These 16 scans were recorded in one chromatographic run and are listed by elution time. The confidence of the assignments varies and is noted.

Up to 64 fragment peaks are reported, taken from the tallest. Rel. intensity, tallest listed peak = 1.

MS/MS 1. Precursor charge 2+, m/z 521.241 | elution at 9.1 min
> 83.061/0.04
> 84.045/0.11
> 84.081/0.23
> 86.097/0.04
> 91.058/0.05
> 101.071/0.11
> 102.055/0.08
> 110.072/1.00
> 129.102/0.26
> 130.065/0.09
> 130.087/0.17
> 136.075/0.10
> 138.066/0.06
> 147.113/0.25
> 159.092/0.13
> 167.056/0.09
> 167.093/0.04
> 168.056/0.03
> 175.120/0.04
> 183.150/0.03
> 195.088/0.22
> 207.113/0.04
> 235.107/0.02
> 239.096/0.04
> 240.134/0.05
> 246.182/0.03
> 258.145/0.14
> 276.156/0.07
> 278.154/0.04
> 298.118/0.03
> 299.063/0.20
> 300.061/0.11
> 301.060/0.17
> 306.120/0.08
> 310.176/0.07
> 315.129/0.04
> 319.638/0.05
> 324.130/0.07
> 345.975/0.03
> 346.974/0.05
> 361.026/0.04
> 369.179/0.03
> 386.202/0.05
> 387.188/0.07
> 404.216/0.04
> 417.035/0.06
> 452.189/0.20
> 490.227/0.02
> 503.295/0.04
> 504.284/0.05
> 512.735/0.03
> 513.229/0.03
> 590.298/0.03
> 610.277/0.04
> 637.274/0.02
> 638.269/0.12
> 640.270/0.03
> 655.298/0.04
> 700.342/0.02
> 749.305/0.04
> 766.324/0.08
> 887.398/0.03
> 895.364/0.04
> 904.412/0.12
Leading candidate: HGEQWQEK
Match confidence: 0.99
Measured neutral mass: 1040.467 Da
Explained peaks: y1 (147.11); y2 (276.16); y3 (404.22); y4 (590.30); y7 (904.41); b2 (195.09); b3 (324.13); b4 (452.19); b5 (638.27); b5(2+) (319.64); b6 (766.32); b7 (895.36); y1-H2O (129.10); y1-NH3 (130.09); y2-H2O (258.15); y3-H2O (386.20); y3-NH3 (387.19); y5-H2O (700.34); y7-NH3 (887.40); b3-H2O (306.12); b6-NH3 (749.31); a2 (167.09); a5 (610.28); int. GEQ (315.13); E-H2O immonium (84.05); K-NH3 immonium (84.08); Q immonium (101.07); E immonium (102.06); H immonium (110.07); W immonium (159.09)

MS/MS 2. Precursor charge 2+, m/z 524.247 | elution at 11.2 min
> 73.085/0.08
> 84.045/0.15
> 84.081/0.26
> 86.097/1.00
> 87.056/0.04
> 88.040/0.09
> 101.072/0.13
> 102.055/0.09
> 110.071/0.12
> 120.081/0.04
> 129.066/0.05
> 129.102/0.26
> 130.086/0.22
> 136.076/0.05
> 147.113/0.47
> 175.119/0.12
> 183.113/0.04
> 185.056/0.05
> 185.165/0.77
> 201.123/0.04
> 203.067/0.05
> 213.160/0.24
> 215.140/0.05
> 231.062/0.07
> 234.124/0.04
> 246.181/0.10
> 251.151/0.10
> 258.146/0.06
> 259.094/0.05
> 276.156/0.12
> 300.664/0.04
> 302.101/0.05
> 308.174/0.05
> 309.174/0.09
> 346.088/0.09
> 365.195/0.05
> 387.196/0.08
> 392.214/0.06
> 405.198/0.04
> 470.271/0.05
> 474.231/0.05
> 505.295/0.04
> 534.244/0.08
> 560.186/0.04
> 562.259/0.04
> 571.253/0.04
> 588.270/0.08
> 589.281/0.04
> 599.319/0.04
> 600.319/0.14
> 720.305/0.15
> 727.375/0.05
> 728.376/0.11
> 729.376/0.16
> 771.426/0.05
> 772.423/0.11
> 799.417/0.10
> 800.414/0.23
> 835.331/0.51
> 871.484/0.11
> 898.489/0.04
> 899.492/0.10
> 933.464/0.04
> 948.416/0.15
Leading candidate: VLDGEEEEK
Match confidence: 0.99
Measured neutral mass: 1046.479 Da
Explained peaks: y1 (147.11); y2 (276.16); y3 (405.20); y4 (534.24); y6 (720.31); y7 (835.33); y8 (948.42); b2 (213.16); y1-H2O (129.10); y1-NH3 (130.09); y2-H2O (258.15); a2 (185.17); int. EE (259.09); int. DGE (302.10); E-H2O immonium (84.05); K-NH3 immonium (84.08); L/I immonium (86.10); D immonium (88.04); E immonium (102.06)
Further peaks fit a co-eluting peptide: DDDLNSPDR [z=2] - y1 (175.12); b2 (231.06); b3 (346.09); y3 (387.20); y4 (474.23); y5 (588.27)

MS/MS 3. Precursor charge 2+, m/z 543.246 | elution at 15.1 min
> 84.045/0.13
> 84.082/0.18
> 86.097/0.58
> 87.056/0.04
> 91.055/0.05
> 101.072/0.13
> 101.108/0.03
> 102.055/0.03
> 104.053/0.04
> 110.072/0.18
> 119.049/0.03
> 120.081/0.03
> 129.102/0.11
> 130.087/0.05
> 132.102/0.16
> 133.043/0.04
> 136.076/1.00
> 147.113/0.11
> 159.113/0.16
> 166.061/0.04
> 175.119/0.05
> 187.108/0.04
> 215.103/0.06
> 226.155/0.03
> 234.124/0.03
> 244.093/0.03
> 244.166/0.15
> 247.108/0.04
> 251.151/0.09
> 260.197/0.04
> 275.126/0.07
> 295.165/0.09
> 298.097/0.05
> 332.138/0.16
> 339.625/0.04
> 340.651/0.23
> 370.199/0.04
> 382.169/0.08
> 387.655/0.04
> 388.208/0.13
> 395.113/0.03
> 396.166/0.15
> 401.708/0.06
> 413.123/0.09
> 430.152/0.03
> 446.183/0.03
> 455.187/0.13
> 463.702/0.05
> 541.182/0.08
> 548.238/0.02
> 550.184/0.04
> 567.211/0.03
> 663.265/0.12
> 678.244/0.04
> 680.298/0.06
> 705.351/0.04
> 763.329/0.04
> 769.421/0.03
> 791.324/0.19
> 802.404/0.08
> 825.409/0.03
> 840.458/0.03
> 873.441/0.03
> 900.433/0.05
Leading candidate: IHHC(cam)DQYL
Match confidence: 0.99
Measured neutral mass: 1084.477 Da
Explained peaks: y1 (132.10); y2 (295.17); b2 (251.15); b3 (388.21); b4 (548.24); b5 (663.27); b5(2+) (332.14); b6 (791.32); b6(2+) (396.17); b3-H2O (370.20); b6-NH3(2+) (387.66); a6 (763.33); int. DQ (244.09); int. HH (275.13); int. HC(cam) (298.10); int. HC(cam)D (413.12); int. HC(cam)DQ (541.18); int. HHC(cam)D (550.18); Q-NH3 immonium (84.05); L/I immonium (86.10); Q immonium (101.07); H immonium (110.07); C(cam) immonium (133.04); Y immonium (136.08)

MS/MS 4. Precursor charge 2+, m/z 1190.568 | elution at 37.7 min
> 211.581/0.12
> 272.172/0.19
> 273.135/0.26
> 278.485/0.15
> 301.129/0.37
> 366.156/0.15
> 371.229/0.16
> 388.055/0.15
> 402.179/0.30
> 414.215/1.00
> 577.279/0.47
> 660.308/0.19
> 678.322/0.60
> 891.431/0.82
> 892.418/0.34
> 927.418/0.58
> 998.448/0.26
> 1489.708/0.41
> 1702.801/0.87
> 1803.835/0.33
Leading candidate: YLHYTPAADTEVQPMDTSNVK
Match confidence: 0.60
Measured neutral mass: 2379.121 Da
Explained peaks: y8 (891.43); y16 (1702.80); y17 (1803.84); b3 (414.22); b4 (577.28); b5 (678.32); b13 (1489.71); b5-H2O (660.31); int. HY-CO (273.14); int. HY (301.13); int. HYT (402.18)

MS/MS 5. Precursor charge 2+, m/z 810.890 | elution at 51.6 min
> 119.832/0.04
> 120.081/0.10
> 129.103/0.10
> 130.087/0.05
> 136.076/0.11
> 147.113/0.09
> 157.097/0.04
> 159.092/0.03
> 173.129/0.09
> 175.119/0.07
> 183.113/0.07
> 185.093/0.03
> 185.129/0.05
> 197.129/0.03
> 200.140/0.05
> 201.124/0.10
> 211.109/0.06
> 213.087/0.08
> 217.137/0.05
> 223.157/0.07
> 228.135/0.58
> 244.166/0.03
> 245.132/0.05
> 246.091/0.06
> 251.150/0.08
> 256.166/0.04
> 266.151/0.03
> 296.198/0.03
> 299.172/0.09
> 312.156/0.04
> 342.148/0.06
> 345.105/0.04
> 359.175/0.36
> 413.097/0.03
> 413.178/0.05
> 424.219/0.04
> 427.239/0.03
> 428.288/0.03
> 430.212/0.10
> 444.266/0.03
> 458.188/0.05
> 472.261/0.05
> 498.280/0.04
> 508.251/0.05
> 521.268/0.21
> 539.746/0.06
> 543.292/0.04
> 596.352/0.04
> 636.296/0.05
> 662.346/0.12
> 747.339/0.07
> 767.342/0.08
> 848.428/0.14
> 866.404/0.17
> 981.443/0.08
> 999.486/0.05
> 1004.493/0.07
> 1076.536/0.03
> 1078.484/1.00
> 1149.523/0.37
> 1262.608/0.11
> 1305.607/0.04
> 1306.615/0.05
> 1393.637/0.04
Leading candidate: LNMLAPDVMDSATSR
Match confidence: 0.99
Measured neutral mass: 1619.765 Da
Explained peaks: y1 (175.12); y5 (521.27); y6 (636.30); y7 (767.34); y8 (866.40); y10 (1078.48); y10(2+) (539.75); y11 (1149.52); y12 (1262.61); y13 (1393.64); b2 (228.14); b3 (359.18); b4 (472.26); b5 (543.29); b2-NH3 (211.11); b3-NH3 (342.15); a2 (200.14); a4 (444.27); int. PD-CO (185.09); int. LA (185.13); int. PD (213.09); int. ML-CO (217.14); int. ML (245.13); int. NM (246.09); int. PDV (312.16); int. NMLA (430.21)
Further peaks fit a co-eluting peptide: LSIDNDIWSTNNVK [z=2] - y1 (147.11); b2 (201.12); y6 (662.35); y7 (848.43); y9 (1076.54); y11 (1305.61)

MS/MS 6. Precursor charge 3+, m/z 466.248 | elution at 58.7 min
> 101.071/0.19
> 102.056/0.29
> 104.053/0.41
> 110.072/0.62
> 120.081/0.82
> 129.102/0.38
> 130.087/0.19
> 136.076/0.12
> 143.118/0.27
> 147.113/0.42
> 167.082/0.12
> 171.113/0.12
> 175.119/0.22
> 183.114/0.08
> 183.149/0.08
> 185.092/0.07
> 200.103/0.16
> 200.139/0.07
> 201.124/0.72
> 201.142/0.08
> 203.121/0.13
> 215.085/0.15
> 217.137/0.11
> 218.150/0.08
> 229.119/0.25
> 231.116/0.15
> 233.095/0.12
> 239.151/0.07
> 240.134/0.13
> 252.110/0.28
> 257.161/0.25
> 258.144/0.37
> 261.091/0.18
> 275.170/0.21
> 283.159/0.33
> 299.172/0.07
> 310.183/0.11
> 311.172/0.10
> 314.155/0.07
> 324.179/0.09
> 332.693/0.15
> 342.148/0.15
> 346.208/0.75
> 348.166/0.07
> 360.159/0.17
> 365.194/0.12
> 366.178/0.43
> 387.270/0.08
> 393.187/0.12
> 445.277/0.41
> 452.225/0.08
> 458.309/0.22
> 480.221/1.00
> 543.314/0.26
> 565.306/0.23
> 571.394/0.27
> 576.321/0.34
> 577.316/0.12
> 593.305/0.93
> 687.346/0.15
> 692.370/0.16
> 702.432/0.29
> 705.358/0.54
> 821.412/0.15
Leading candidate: DLHNLVEMVAQK
Match confidence: 0.99
Measured neutral mass: 1395.722 Da
Explained peaks: y1 (147.11); y2 (275.17); y3 (346.21); y4 (445.28); y5 (576.32); y6 (705.36); b2 (229.12); b3 (366.18); b4 (480.22); b5 (593.31); b6 (692.37); b7 (821.41); y1-H2O (129.10); y1-NH3 (130.09); y2-H2O (257.16); y2-NH3 (258.14); y6-H2O (687.35); b3-H2O (348.17); a2 (201.12); a4 (452.23); a5 (565.31); int. VA-CO (143.12); int. VA (171.11); int. AQ (200.10); int. MV-CO (203.12); int. MV (231.12); int. EM-CO (233.10); int. HN (252.11); int. EM (261.09); int. VAQ (299.17); int. VEM-H2O (342.15); int. VEM (360.16); int. LHN (365.19); Q immonium (101.07); E immonium (102.06); M immonium (104.05); H immonium (110.07)

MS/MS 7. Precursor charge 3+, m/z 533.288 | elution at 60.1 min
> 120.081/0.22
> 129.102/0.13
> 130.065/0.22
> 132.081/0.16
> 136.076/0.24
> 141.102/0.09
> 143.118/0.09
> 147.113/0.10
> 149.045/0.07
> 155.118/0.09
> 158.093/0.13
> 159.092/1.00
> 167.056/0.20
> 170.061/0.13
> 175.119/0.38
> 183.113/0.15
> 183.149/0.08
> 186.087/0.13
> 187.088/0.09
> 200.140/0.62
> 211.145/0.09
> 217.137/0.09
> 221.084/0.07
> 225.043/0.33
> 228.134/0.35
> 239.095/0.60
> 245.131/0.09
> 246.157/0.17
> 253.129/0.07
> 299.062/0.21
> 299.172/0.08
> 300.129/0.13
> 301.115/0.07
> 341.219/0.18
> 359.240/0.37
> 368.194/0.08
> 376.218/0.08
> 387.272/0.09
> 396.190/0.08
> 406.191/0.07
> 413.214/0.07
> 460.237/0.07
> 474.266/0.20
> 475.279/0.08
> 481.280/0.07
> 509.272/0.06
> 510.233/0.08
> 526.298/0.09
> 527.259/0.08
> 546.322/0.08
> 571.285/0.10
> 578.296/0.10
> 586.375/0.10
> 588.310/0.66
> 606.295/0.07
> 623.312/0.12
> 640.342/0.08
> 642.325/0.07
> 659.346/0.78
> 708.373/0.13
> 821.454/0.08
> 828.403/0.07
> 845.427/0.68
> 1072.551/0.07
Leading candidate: NLINAGGIWANDIAR
Match confidence: 0.99
Measured neutral mass: 1596.842 Da
Explained peaks: y1 (175.12); y2 (246.16); y3 (359.24); y4 (474.27); y5 (588.31); y6 (659.35); y7 (845.43); y10 (1072.55); b2 (228.13); b3 (341.22); b5 (526.30); b7 (640.34); y1-NH3 (158.09); y5-NH3 (571.29); y6-NH3 (642.33); y7-NH3 (828.40); b5-NH3 (509.27); b7-NH3 (623.31); a2 (200.14); int. NA (186.09); int. INA (299.17); int. NAGG (300.13); int. AND (301.12); W immonium (159.09)

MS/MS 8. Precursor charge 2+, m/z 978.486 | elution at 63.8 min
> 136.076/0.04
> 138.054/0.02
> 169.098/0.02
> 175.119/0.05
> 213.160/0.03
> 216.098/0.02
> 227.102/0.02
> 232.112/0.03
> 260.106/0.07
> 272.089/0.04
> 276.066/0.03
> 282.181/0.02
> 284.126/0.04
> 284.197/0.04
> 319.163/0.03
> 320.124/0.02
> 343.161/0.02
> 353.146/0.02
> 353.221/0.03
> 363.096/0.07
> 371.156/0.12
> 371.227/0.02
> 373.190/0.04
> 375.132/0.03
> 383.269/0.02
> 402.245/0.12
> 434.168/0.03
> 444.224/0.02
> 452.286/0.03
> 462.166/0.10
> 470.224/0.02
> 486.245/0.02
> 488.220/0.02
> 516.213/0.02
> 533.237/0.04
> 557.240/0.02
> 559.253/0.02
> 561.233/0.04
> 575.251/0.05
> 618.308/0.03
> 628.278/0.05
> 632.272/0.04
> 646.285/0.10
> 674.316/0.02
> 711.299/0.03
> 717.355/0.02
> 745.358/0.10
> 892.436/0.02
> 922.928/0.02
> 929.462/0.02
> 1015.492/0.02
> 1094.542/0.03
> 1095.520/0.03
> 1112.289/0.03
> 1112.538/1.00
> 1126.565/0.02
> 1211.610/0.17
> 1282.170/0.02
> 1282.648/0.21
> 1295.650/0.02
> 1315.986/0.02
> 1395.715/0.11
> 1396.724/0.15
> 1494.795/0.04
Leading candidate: VSDC(cam)VLAVPSYFTDVQR
Match confidence: 0.99
Measured neutral mass: 1954.957 Da
Explained peaks: y1 (175.12); y3 (402.25); y8 (1015.49); y9 (1112.54); y10 (1211.61); y11 (1282.65); y12 (1395.72); y13 (1494.80); b4 (462.17); b5 (561.23); b6 (674.32); b7 (745.36); y9-H2O (1094.54); y9-NH3 (1095.52); b2-H2O (169.10); b3-H2O (284.13); a4 (434.17); a5 (533.24); a7 (717.36); int. VL (213.16); int. C(cam)V-CO (232.11); int. C(cam)V (260.11); int. DC(cam) (276.07); int. VLA (284.20); int. DVQ (343.16); int. SDC(cam) (363.10); int. C(cam)VL (373.19); int. DC(cam)V (375.13); int. VLAV (383.27); int. C(cam)VLA (444.22); int. DC(cam)VL (488.22); int. PSYFTD (711.30); Y immonium (136.08); y12 M+1 (1396.72)

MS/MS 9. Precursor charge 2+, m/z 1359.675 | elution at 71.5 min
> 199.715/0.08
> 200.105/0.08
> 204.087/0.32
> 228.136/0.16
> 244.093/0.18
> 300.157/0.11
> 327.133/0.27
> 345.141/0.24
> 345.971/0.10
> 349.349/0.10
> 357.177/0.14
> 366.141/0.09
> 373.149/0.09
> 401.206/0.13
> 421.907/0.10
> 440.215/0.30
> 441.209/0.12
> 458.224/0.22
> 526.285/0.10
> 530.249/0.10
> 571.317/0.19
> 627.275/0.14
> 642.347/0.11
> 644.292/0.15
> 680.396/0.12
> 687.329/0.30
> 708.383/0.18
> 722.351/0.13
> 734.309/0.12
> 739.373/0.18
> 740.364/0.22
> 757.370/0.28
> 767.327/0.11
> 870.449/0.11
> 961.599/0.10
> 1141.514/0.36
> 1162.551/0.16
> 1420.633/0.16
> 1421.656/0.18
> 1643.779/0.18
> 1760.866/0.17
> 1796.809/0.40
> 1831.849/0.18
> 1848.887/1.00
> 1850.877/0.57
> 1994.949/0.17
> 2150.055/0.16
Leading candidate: INETLADIPAFIAAHPDNQPDTGLNA
Match confidence: 0.90
Measured neutral mass: 2717.335 Da
Explained peaks: y7 (687.33); y11 (1141.51); y14 (1420.63); y18 (1848.89); b2 (228.14); b3 (357.18); b4 (458.22); b5 (571.32); b6 (642.35); b7 (757.37); b8 (870.45); y3-NH3 (300.16); y18-NH3 (1831.85); b4-H2O (440.22); b7-H2O (739.37); int. NE (244.09); int. PDN (327.13); int. NET (345.14); int. TLAD (401.21)

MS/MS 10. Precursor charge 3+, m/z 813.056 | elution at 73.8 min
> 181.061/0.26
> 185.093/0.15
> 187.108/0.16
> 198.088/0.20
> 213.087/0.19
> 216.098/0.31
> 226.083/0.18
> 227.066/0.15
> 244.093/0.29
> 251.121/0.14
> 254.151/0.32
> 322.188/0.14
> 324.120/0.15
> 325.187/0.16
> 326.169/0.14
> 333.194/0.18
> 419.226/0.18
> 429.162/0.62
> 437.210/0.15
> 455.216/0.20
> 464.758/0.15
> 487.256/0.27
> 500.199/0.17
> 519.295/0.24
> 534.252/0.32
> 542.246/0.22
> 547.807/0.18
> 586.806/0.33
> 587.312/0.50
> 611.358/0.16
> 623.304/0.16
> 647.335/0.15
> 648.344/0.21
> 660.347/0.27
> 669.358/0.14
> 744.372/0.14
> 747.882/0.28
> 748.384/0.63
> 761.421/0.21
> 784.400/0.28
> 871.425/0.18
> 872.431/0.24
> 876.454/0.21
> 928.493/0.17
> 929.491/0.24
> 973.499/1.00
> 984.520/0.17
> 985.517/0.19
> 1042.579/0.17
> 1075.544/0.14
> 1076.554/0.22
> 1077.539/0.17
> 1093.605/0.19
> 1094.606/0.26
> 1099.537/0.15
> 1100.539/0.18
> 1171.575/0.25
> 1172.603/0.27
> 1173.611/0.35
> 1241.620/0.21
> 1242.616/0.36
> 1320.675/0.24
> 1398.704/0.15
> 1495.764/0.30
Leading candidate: FMVQSC(cam)VAPSEDLPDLESVWK
Match confidence: 0.90
Measured neutral mass: 2436.146 Da
Explained peaks: y2 (333.19); y4 (519.30); y5 (648.34); y6 (761.42); y7 (876.45); y8 (973.50); y8(2+) (487.26); y14-H2O(2+) (784.40); a2 (251.12)
Further peaks fit a co-eluting peptide: QDPLVAHLALYDVVNTPGVAADLSHIDSNAK [z=4] - b2 (244.09); y4 (419.23); y5 (534.25); y9 (984.52); y12 (1241.62)

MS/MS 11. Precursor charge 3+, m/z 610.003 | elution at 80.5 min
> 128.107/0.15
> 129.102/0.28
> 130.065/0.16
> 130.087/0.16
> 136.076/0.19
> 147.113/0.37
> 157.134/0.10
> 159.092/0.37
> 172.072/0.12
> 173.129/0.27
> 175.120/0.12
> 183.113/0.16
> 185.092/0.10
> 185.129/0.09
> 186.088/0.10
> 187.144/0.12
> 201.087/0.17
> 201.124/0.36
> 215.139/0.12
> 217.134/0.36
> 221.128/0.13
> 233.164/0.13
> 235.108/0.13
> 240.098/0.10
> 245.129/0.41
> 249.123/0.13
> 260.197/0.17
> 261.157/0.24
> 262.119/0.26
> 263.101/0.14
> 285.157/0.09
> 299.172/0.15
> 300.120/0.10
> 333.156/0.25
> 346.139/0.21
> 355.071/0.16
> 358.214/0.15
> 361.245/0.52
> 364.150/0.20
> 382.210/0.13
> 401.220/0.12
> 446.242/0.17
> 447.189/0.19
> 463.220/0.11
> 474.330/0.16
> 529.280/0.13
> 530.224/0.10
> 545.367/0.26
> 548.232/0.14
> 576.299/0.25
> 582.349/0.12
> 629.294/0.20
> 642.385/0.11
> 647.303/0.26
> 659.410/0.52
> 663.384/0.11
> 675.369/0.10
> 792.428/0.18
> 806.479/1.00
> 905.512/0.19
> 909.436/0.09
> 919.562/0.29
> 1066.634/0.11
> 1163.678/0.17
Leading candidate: VTFDTTPFIFNAITIK
Match confidence: 0.99
Measured neutral mass: 1826.987 Da
Explained peaks: y1 (147.11); y2 (260.20); y3 (361.25); y4 (474.33); y5 (545.37); y6 (659.41); y7 (806.48); y8 (919.56); y9 (1066.63); y10 (1163.68); y10(2+) (582.35); b2 (201.12); b4 (463.22); b8 (909.44); y1-H2O (129.10); y1-NH3 (130.09); y6-NH3 (642.39); b2-H2O (183.11); b6-H2O (647.30); a2 (173.13); int. AI-CO (157.13); int. AI (185.13); int. NA (186.09); int. IT-CO (187.14); int. IT (215.14); int. PF-CO (217.13); int. TF-CO (221.13); int. FD-CO (235.11); int. PF (245.13); int. TF (249.12); int. FN (262.12); int. FD (263.10); int. NAI (299.17); int. FNA (333.16); int. TFD-H2O (346.14); int. PFI (358.21); int. TFD (364.15); int. IFNA (446.24)

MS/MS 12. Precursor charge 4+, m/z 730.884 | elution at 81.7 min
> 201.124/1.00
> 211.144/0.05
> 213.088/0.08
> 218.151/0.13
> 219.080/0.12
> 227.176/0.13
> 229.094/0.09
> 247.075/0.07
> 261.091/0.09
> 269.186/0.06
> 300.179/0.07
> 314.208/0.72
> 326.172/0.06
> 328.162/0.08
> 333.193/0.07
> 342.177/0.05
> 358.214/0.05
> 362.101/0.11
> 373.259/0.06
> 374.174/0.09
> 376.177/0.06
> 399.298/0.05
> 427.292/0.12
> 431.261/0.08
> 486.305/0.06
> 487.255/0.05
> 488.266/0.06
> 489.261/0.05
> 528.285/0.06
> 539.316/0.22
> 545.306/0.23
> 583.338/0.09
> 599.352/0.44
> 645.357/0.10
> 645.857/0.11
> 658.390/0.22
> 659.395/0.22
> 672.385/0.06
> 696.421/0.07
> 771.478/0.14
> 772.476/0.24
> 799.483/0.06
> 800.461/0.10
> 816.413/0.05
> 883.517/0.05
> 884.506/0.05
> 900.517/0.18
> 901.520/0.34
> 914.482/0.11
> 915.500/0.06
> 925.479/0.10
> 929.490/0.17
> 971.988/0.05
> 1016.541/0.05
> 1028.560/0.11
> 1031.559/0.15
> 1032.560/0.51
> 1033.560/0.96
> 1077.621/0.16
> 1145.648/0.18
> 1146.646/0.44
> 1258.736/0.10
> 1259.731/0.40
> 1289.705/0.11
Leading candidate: KPIFWQEVFDNNIPDPNAVIHIWK
Match confidence: 0.90
Measured neutral mass: 2919.507 Da
Explained peaks: y2 (333.19); y4 (583.34); y5 (696.42); y9 (1077.62); y9(2+) (539.32); y11 (1289.71); y11(2+) (645.36); b4 (486.31); b5 (672.39); b7 (929.49); b8 (1028.56); b13(2+) (816.41); b23(3+) (925.48); y11(2+) M+1 (645.86)
Further peaks fit a co-eluting peptide: TVLIMELINNVAK [z=2] - b2 (201.12); y2 (218.15); b3 (314.21); b4 (427.29); y4 (431.26); y5 (545.31); y6 (658.39); y7 (771.48); b7 (800.46); y8 (900.52); y9 (1031.56)

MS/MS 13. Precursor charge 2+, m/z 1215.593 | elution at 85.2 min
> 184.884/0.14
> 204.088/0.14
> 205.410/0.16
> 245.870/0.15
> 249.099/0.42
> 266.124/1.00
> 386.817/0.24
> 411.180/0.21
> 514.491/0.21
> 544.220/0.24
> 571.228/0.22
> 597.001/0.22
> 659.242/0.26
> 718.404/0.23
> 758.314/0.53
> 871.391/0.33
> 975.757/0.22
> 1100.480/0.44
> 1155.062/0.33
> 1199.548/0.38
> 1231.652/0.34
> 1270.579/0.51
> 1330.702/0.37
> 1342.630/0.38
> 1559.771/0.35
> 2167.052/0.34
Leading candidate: HQYDDVLNDVAAELEDETLLK
Match confidence: 0.90
Measured neutral mass: 2429.171 Da
Explained peaks: y6 (718.40); y11 (1231.65); y12 (1330.70); y14 (1559.77); b2 (266.12); b4 (544.22); b5 (659.24); b6 (758.31); b7 (871.39); b9 (1100.48); b10 (1199.55); b11 (1270.58); b2-NH3 (249.10); b3-H2O (411.18)

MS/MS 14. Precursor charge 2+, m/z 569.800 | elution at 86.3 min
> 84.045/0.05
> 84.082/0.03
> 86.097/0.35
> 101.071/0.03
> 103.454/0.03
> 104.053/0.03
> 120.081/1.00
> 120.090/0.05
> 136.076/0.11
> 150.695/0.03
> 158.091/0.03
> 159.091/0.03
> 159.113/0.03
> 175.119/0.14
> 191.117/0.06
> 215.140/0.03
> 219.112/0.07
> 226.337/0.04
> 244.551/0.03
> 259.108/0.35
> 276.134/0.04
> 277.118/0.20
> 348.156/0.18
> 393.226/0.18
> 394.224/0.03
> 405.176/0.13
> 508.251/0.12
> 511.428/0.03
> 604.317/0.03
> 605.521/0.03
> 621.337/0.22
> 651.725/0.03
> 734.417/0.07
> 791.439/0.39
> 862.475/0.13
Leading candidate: (ac)-SFAGLLDFAR
Match confidence: 0.99
Measured neutral mass: 1137.585 Da
Explained peaks: y1 (175.12); y3 (393.23); y4 (508.25); y5 (621.34); y6 (734.42); y7 (791.44); y8 (862.48); b2 (277.12); b3 (348.16); b4 (405.18); y1-NH3 (158.09); b2-H2O (259.11); int. FA-CO (191.12); int. FA (219.11); int. FAG (276.13); L/I immonium (86.10); F immonium (120.08)

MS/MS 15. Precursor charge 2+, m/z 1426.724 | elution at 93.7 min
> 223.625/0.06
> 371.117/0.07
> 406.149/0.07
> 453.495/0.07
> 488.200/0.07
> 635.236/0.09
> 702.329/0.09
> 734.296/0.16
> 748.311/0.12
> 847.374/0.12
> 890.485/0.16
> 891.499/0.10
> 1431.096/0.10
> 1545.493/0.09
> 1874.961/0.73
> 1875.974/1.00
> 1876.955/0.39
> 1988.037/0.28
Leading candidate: VDTGDYTILPTSELNTLEGTLTELEK
Match confidence: 0.60
Measured neutral mass: 2851.433 Da
Explained peaks: y8 (890.49); y17 (1874.96); y18 (1988.04); b5 (488.20); b7-H2O (734.30); b8-H2O (847.37); y17 M+1 (1875.97)

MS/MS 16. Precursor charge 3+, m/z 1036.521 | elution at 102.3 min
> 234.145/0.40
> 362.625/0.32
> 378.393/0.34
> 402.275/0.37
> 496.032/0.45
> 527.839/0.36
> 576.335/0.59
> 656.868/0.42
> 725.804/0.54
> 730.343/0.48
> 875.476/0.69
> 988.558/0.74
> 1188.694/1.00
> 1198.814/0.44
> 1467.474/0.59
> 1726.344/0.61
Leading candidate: ELWTAEYQENDAALVDASLLDALQTISK
Match confidence: 0.60
Measured neutral mass: 3106.541 Da
Explained peaks: y2 (234.15); y5 (576.34); y8 (875.48); y9 (988.56); y11 (1188.69); b6 (730.34)

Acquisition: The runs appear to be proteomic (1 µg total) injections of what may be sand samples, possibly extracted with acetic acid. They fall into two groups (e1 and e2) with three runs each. Digestion of the proteins employed trypsin. The fragmentation method was HCD.